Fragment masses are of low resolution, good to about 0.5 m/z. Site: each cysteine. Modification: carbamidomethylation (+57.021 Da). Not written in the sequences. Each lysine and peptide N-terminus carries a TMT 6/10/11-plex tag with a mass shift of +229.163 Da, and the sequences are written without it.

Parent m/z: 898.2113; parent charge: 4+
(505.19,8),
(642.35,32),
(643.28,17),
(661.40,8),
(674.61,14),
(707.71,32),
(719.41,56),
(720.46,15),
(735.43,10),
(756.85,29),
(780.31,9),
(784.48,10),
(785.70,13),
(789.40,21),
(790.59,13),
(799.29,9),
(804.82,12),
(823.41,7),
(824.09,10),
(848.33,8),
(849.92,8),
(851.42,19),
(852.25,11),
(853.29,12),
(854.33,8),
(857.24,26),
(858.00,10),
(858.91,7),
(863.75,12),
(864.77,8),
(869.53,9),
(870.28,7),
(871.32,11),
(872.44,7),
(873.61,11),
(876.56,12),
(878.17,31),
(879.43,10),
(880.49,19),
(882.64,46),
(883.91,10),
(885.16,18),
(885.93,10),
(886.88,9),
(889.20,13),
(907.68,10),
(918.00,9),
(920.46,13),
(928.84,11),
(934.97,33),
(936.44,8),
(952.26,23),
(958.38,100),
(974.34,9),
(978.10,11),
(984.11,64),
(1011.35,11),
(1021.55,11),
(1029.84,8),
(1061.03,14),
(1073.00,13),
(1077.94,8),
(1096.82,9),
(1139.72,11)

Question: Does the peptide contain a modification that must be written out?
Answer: Yes, oxidation on M15.

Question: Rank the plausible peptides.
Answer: CDVDVRKELYGNIVM[Oxidation]SGGTTMFPGIAER (highly likely, 85%); else CDVDVRKELYGNIVMSGGTTM[Oxidation]FPGIAER (less likely, 10%)
Localization is not certain.

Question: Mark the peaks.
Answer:
* 505.19 = b2
* 642.35 = y6
* 643.28 = y6 M+1
* 707.71 = b14³⁺
* 719.41 = b4
* 720.46 = b4 M+1
* 785.70 = y15²⁺ or b16³⁺
* 789.40 = y7
* 790.59 = y7 M+1
* 920.46 = y8
* 934.97 = b21³⁺
* 974.34 = b6
* 1021.55 = y9

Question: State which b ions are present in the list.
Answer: b2, b4, b6, b14 and b21.

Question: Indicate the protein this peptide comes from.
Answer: Actin (ACT1, P60010), residues 285 to 312.

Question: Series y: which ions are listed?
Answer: y6, y7, y8 and y9.